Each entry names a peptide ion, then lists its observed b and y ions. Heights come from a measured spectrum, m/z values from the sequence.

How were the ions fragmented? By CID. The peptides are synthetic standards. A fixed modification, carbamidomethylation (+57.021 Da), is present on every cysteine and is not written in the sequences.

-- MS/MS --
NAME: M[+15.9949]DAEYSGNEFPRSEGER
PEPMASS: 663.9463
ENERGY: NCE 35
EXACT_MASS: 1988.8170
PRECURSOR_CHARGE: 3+
| m/z | INTENSITY | ion |
| :-: | :-: | :-: |
| 263.070 | 1034 | b2 |
| 289.132 | 30 | y5++ |
| 304.162 | 27 | y2 |
| 334.107 | 1023 | b3 |
| 361.183 | 122 | y3 |
| 367.183 | 67 | y6++ |
| 415.709 | 511 | y7++ |
| 463.149 | 891 | b4 |
| 489.244 | 831 | y8++ |
| 490.226 | 163 | y4 |
| 553.765 | 177 | y9++ |
| 577.258 | 224 | y5 |
| 610.786 | 434 | y10++ |
| 626.213 | 593 | b5 |
| 639.297 | 1768 | y11++ |
| 682.813 | 6143 | y12++ |
| 707.291 | 91 | b12++ |
| 713.245 | 201 | b6 |
| 750.807 | 97 | b13++ |
| 764.345 | 10000 | y13++ |
| 770.266 | 123 | b7 |
| 815.328 | 97 | b14++ |
| 828.866 | 7949 | y14++ |
| 830.411 | 547 | y7 |
| 843.839 | 83 | b15++ |
| 864.385 | 5522 | y15++ |
| 884.309 | 44 | b8 |
| 908.360 | 100 | b16++ |
| 921.898 | 1357 | y16++ |
| 977.480 | 59 | y8 |
| 1013.352 | 100 | b9 |
| 1106.522 | 26 | y9 |
| 1160.420 | 68 | b10 |
| 1220.565 | 2 | y10 |
| 1364.619 | 2 | y12 |
| 1413.574 | 3 | b12 |

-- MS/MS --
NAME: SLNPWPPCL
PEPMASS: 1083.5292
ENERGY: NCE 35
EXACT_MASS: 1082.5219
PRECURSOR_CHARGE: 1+
| m/z | INTENSITY | ion |
| :-: | :-: | :-: |
| 315.166 | 9 | b3 |
| 389.185 | 406 | y3 |
| 412.219 | 55 | b4 |
| 486.238 | 10000 | y4 |
| 598.298 | 97 | b5 |
| 672.317 | 280 | y5 |
| 695.351 | 379 | b6 |
| 769.370 | 3413 | y6 |
| 792.404 | 60 | b7 |
| 883.413 | 2423 | y7 |
| 952.435 | 826 | b8 |
| 996.497 | 8 | y8 |

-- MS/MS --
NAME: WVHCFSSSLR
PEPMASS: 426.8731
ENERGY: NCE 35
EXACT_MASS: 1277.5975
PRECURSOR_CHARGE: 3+
| m/z | INTENSITY | ion |
| :-: | :-: | :-: |
| 144.605 | 23 | y2++ |
| 175.119 | 588 | y1 |
| 188.121 | 109 | y3++ |
| 212.111 | 72 | b3++ |
| 231.637 | 479 | y4++ |
| 275.153 | 262 | y5++ |
| 286.155 | 466 | b2 |
| 288.203 | 856 | y2 |
| 292.126 | 319 | b4++ |
| 348.687 | 327 | y6++ |
| 365.660 | 1523 | b5++ |
| 375.235 | 2617 | y3 |
| 409.176 | 10000 | b6++ |
| 423.214 | 27 | b3 |
| 428.703 | 155 | y7++ |
| 452.692 | 293 | b7++ |
| 462.267 | 6499 | y4 |
| 496.208 | 351 | b8++ |
| 497.232 | 2749 | y8++ |
| 546.766 | 5396 | y9++ |
| 549.299 | 3804 | y5 |
| 583.245 | 223 | b4 |
| 696.367 | 311 | y6 |
| 730.313 | 354 | b5 |
| 817.345 | 194 | b6 |
| 856.398 | 173 | y7 |
| 904.377 | 24 | b7 |
| 991.409 | 12 | b8 |
| 993.457 | 13 | y8 |

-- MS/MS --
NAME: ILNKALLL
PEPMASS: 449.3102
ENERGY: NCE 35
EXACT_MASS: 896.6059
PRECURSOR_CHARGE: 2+
| m/z | INTENSITY | ion |
| :-: | :-: | :-: |
| 132.102 | 1448 | y1 |
| 227.175 | 3528 | b2 |
| 235.160 | 282 | b4++ |
| 245.186 | 2761 | y2 |
| 279.205 | 2378 | y5++ |
| 327.221 | 846 | b6++ |
| 336.226 | 507 | y6++ |
| 341.218 | 483 | b3 |
| 358.270 | 345 | y3 |
| 383.763 | 8740 | b7++ |
| 392.768 | 1409 | y7++ |
| 429.307 | 392 | y4 |
| 469.313 | 386 | b4 |
| 540.350 | 706 | b5 |
| 557.402 | 675 | y5 |
| 653.434 | 4587 | b6 |
| 671.445 | 10000 | y6 |
| 766.519 | 8486 | b7 |
| 784.529 | 1088 | y7 |

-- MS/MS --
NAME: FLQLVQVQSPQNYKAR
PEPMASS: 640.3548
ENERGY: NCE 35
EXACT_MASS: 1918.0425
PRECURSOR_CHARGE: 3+
| m/z | INTENSITY | ion |
| :-: | :-: | :-: |
| 246.156 | 22 | y2 |
| 261.160 | 657 | b2 |
| 269.161 | 15 | y4++ |
| 326.182 | 33 | y5++ |
| 374.251 | 54 | y3 |
| 389.218 | 1008 | b3 |
| 390.212 | 217 | y6++ |
| 438.738 | 467 | y7++ |
| 482.254 | 1521 | y8++ |
| 502.302 | 679 | b4 |
| 537.314 | 175 | y4 |
| 546.283 | 1218 | y9++ |
| 595.817 | 1792 | y10++ |
| 601.371 | 1008 | b5 |
| 651.357 | 886 | y5 |
| 659.847 | 3667 | y11++ |
| 709.381 | 4629 | y12++ |
| 729.429 | 305 | b6 |
| 765.923 | 5723 | y13++ |
| 779.416 | 44 | y6 |
| 828.498 | 517 | b7 |
| 829.952 | 10000 | y14++ |
| 837.454 | 49 | b14++ |
| 872.973 | 44 | b15++ |
| 876.469 | 126 | y7 |
| 886.494 | 333 | y15++ |
| 956.556 | 263 | b8 |
| 963.501 | 86 | y8 |
| 1043.588 | 92 | b9 |
| 1091.559 | 53 | y9 |
| 1140.641 | 2 | b10 |
| 1190.628 | 12 | y10 |
| 1268.700 | 6 | b11 |
| 1318.686 | 3 | y11 |
| 1545.806 | 2 | b13 |

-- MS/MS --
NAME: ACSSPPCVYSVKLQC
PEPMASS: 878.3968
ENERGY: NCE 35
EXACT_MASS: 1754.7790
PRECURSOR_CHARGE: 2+
| m/z | INTENSITY | ion |
| :-: | :-: | :-: |
| 307.107 | 190 | y2 |
| 319.107 | 46 | b3 |
| 406.139 | 114 | b4 |
| 420.191 | 281 | y3 |
| 449.229 | 24 | y7++ |
| 503.192 | 63 | b5 |
| 548.286 | 1995 | y4 |
| 578.778 | 136 | y9++ |
| 600.245 | 109 | b6 |
| 627.305 | 322 | y10++ |
| 647.354 | 555 | y5 |
| 675.831 | 10000 | y11++ |
| 719.347 | 1178 | y12++ |
| 725.347 | 309 | b13++ |
| 734.387 | 1957 | y6 |
| 760.275 | 199 | b7 |
| 762.863 | 1199 | y13++ |
| 789.376 | 1600 | b14++ |
| 859.344 | 1016 | b8 |
| 897.450 | 1481 | y7 |
| 996.518 | 160 | y8 |
| 1022.407 | 983 | b9 |
| 1109.439 | 200 | b10 |
| 1156.549 | 145 | y9 |
| 1208.507 | 1176 | b11 |
| 1253.602 | 762 | y10 |
| 1336.602 | 298 | b12 |
| 1350.654 | 2240 | y11 |
| 1437.687 | 214 | y12 |
| 1449.687 | 605 | b13 |
| 1524.719 | 227 | y13 |
| 1577.745 | 133 | b14 |

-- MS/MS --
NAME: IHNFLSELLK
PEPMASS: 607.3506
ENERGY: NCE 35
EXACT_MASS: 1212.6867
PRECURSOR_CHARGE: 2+
| m/z | INTENSITY | ion |
| :-: | :-: | :-: |
| 251.150 | 3977 | b2 |
| 260.197 | 370 | y2 |
| 295.181 | 28 | y5++ |
| 313.176 | 32 | b5++ |
| 365.193 | 856 | b3 |
| 373.281 | 602 | y3 |
| 421.214 | 54 | b7++ |
| 425.258 | 54 | y7++ |
| 477.756 | 188 | b8++ |
| 482.279 | 16 | y8++ |
| 502.324 | 312 | y4 |
| 512.262 | 731 | b4 |
| 534.298 | 94 | b9++ |
| 550.809 | 6558 | y9++ |
| 589.356 | 3296 | y5 |
| 625.346 | 671 | b5 |
| 702.440 | 1268 | y6 |
| 712.378 | 201 | b6 |
| 841.420 | 626 | b7 |
| 849.508 | 2203 | y7 |
| 954.504 | 1208 | b8 |
| 963.551 | 10000 | y8 |
| 1067.588 | 1080 | b9 |
| 1100.610 | 65 | y9 |

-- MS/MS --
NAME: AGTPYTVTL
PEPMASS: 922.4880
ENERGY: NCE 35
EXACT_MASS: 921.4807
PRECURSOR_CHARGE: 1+
| m/z | INTENSITY | ion |
| :-: | :-: | :-: |
| 327.166 | 69 | b4 |
| 332.218 | 40 | y3 |
| 433.266 | 463 | y4 |
| 490.230 | 854 | b5 |
| 591.277 | 1257 | b6 |
| 596.329 | 68 | y5 |
| 690.346 | 7651 | b7 |
| 693.382 | 10000 | y6 |
| 791.393 | 2771 | b8 |
| 794.429 | 912 | y7 |
| 851.451 | 51 | y8 |

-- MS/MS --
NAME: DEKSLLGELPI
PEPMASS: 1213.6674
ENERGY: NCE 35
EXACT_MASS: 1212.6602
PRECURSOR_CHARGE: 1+
| m/z | INTENSITY | ion |
| :-: | :-: | :-: |
| 373.172 | 38 | b3 |
| 460.204 | 27 | b4 |
| 471.281 | 2 | y4 |
| 528.303 | 27 | y5 |
| 573.288 | 151 | b5 |
| 641.387 | 157 | y6 |
| 686.372 | 693 | b6 |
| 743.393 | 167 | b7 |
| 754.471 | 105 | y7 |
| 841.503 | 45 | y8 |
| 872.436 | 1500 | b8 |
| 969.598 | 316 | y9 |
| 985.520 | 10000 | b9 |
| 1082.573 | 326 | b10 |
| 1098.641 | 800 | y10 |

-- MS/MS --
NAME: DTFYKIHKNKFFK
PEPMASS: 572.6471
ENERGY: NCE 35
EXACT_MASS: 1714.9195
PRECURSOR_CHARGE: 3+
| m/z | INTENSITY | ion |
| :-: | :-: | :-: |
| 217.082 | 630 | b2 |
| 221.128 | 253 | y3++ |
| 285.176 | 9 | y4++ |
| 294.181 | 191 | y2 |
| 328.158 | 49 | b5++ |
| 342.197 | 46 | y5++ |
| 364.150 | 177 | b3 |
| 384.700 | 39 | b6++ |
| 406.245 | 374 | y6++ |
| 441.250 | 362 | y3 |
| 453.229 | 153 | b7++ |
| 474.774 | 537 | y7++ |
| 517.277 | 1522 | b8++ |
| 527.214 | 201 | b4 |
| 531.316 | 1012 | y8++ |
| 569.345 | 5 | y4 |
| 574.298 | 4 | b9++ |
| 595.364 | 1265 | y9++ |
| 638.346 | 468 | b10++ |
| 655.309 | 125 | b5 |
| 676.896 | 5786 | y10++ |
| 683.388 | 1098 | y5 |
| 711.880 | 358 | b11++ |
| 750.430 | 10000 | y11++ |
| 768.393 | 342 | b6 |
| 785.414 | 3052 | b12++ |
| 800.954 | 112 | y12++ |
| 811.482 | 428 | y6 |
| 905.452 | 533 | b7 |
| 948.541 | 190 | y7 |
| 1033.547 | 30 | b8 |
| 1061.625 | 135 | y8 |
| 1147.589 | 6 | b9 |
| 1189.720 | 22 | y9 |
| 1275.684 | 2 | b10 |